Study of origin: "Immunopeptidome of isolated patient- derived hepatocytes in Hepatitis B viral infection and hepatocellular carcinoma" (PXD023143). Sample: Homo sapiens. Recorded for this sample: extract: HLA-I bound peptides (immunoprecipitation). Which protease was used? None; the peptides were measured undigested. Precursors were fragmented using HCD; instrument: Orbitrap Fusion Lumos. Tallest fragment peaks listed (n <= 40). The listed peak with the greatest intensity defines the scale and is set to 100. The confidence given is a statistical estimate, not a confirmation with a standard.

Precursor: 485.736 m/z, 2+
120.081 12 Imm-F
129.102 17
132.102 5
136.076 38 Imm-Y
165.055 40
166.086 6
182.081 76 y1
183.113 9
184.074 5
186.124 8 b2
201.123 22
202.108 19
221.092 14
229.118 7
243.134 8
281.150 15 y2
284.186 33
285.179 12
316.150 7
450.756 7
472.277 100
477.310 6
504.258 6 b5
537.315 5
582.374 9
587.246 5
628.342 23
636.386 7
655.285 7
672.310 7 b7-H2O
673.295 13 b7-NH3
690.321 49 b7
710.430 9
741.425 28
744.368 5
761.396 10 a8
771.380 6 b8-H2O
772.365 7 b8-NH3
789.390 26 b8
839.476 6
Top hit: GKGNFGEVY (98%)
Formula: C44H63N11O14
Matched intensity: 39%
Backbone bonds with an ion: 4 of 8
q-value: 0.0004
Species: Homo sapiens
Residues whose order the peaks leave open: G1-K2, G3-F5, G6-E7